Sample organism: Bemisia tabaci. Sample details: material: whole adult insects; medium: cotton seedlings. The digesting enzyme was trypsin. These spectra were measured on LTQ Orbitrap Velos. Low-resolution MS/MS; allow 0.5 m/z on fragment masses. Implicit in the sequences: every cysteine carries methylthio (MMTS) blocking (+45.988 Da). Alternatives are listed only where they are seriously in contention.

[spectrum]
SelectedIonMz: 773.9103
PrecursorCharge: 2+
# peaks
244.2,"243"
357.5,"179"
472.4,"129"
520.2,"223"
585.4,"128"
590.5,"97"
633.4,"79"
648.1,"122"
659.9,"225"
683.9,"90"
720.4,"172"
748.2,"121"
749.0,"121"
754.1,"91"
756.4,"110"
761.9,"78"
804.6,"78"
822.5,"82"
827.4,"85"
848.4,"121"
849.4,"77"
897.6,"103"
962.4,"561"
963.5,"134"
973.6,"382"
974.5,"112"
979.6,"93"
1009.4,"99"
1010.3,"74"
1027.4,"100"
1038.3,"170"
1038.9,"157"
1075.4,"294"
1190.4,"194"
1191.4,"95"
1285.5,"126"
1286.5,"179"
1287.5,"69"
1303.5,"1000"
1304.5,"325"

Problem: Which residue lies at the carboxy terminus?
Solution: Lysine, K.

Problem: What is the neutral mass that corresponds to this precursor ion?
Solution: The neutral mass is 1545.806 Da, from (m/z − 1.00728) × 2.

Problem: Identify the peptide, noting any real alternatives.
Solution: DINEINQSIYIPK (prob. 99%)

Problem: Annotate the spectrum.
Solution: {"b(11)": 1303.5, "y(8)": 962.4, "b(11) 13C": 1304.5, "y(9)": 1075.4, "y(2)": 244.2, "y(11)++": 659.9, "y(4)": 520.2, "b(10)": 1190.4, "b(11)-NH3": 1286.5, "y(6)": 720.4, "y(8) 13C": 963.5, "b(4)": 472.4, "b(5)": 585.4, "b(11)-H2O": 1285.5, "y(7)": 848.4, "b(9)": 1027.4, "b(9)-H2O": 1009.4, "b(10) 13C": 1191.4, "b(7)": 827.4, "y(5)": 633.4, "y(7) 13C": 849.4, "b(11)-NH3 13C": 1287.5}

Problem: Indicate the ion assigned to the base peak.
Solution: The peak at m/z 1303.5 belongs to b(11), i.e. the first 11 residues (DINEINQSIYI), charge 1+.

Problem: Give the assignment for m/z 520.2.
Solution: The identity of the m/z 520.2 peak is y(4): the last 4 residues (YIPK), charge 1+.

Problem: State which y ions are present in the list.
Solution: y2, y4, y5, y6, y7, y8, y9 and y11.

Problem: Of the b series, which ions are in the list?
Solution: b4, b5, b7, b9, b10 and b11.